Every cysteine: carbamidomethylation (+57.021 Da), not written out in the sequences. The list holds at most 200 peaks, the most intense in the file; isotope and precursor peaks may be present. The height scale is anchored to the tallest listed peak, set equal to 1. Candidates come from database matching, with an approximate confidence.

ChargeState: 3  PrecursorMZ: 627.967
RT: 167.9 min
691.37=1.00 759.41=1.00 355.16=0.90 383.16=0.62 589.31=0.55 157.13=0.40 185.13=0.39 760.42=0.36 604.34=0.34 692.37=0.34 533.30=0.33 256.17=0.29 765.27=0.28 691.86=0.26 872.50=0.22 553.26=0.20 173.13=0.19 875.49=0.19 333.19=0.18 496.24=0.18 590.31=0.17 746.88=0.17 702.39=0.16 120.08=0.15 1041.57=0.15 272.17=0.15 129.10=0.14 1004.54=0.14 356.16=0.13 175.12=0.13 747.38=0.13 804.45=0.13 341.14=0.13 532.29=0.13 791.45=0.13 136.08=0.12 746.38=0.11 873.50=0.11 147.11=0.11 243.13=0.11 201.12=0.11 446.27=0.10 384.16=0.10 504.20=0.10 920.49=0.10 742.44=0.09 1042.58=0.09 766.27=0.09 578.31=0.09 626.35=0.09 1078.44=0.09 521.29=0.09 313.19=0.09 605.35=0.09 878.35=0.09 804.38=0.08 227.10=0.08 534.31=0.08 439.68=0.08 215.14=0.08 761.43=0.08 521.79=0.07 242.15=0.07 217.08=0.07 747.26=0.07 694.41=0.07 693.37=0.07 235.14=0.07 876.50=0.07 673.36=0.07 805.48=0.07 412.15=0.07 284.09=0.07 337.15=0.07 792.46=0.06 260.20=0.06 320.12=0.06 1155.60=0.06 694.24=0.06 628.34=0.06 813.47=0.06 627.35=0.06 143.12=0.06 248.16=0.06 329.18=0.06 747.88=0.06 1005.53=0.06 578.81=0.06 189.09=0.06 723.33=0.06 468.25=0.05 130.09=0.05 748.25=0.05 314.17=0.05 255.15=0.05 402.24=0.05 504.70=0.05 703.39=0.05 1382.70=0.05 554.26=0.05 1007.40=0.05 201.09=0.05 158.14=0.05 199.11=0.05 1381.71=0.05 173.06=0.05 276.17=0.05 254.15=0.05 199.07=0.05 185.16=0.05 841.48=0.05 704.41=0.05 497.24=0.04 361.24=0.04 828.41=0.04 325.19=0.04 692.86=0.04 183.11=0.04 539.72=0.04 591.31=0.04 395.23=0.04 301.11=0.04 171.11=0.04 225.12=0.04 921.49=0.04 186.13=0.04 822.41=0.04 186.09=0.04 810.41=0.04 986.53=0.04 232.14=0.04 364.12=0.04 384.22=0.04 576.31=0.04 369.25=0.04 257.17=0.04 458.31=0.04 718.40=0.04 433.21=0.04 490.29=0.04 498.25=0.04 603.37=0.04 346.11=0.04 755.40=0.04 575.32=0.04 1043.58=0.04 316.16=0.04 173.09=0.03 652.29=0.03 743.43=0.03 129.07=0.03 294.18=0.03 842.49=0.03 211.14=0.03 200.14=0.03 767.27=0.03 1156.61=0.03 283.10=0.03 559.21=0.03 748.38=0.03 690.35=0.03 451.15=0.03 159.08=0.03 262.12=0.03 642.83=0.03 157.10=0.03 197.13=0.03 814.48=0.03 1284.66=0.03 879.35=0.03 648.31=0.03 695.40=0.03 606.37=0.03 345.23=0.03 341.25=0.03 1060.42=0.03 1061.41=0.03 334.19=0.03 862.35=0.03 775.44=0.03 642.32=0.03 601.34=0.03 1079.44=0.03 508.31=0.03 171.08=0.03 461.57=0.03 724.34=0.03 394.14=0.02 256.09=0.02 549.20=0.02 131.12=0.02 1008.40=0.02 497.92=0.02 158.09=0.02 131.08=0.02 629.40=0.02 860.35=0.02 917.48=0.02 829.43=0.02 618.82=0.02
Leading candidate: DTM(+15.99)SDQALEALSASLGTR
Est. probability: 0.99
Mods: oxidation on M3
Formula: C75H128N22O32S
Calculated mass: 1880.8786 Da
Intensity explained: 26%
Backbone bonds with an ion: 15 of 17
Organism: Homo sapiens
Ion assignments:
ion	m/z
y1-NH3	158.09
y1	175.12
a2	189.09
b2-H2O	199.07
b2	217.08
y2	276.17
internal QAL	313.19
internal ALE	314.17
y3-NH3	316.16
y3	333.19
y3 isotope	334.19
b3-H2O	346.11
b3	364.12
y4	446.27
b4	451.15
y5	533.30
y5 isotope	534.31
y6	604.34
y6 isotope	605.35
y7-H2O	673.36
y7	691.37
y7 isotope	692.37
y7 2nd isotope	693.37
b6	694.24
b7-H2O	747.26
b7-NH3	748.25
b7	765.27
b7 isotope	766.27
b7 2nd isotope	767.27
y8	804.45
b8-H2O	860.35
y9	875.49
y9 isotope	876.50
b8	878.35
b8 isotope	879.35
y10-H2O	986.53
y10	1004.54
y10 isotope	1005.53
b9	1007.40
b9 isotope	1008.40
b10-H2O	1060.42
b10-NH3	1061.41
b10	1078.44
b10 isotope	1079.44
Another precursor seems to contribute: TVQLTSSELESTLETLK/3 at m/z 627.00, with y1 147.11, b2 201.12, y2 260.20, b3 329.18, y3 361.24, y4 490.29, y5 603.37, y7 791.45, y8 920.49

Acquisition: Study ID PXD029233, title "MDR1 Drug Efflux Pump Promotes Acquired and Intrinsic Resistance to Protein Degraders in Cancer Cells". The biological material was derived from Homo sapiens. The sample: strain: SUM159; material: cancer cells; resistance: MZ1-resistant; extract: total proteome. The protein sample was treated with trypsin for digestion. How were the ions fragmented? By HCD.